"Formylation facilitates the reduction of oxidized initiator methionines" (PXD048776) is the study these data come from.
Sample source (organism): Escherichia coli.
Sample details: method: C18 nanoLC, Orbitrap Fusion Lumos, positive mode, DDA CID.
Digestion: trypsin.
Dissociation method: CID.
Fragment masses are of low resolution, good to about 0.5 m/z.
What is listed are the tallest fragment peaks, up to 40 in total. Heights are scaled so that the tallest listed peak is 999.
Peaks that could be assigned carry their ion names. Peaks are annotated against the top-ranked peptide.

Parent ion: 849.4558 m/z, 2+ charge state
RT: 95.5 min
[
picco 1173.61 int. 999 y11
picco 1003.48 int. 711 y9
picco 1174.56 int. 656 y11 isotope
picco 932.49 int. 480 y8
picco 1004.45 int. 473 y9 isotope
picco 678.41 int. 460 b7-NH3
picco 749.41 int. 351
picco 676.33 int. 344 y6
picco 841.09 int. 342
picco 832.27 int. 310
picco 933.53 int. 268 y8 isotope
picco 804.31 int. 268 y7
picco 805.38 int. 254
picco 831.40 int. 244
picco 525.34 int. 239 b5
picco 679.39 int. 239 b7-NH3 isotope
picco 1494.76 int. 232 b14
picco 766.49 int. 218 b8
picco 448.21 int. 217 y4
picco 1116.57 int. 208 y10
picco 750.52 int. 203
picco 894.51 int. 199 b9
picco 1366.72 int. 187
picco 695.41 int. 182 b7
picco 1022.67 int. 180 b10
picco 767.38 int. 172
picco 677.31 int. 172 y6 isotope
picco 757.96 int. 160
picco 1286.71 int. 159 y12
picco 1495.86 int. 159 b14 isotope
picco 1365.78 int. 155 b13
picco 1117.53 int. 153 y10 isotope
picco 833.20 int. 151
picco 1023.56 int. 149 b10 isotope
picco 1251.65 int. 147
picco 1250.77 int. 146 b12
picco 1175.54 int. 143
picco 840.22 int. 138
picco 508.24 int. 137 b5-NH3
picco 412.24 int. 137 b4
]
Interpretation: ALNLLGLAQQDLDEGK (prob. 0.99)
Modified residues: none
Formula: C73H124N20O26
Precursor error: -1.5 ppm
Explained intensity: 74%
Bond coverage: 10 of 15
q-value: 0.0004
Neutral mass: 1696.897 Da
Specificity: one end was not made by the enzyme
Order taken from the database: A1-L4, D11-L12, G15-K16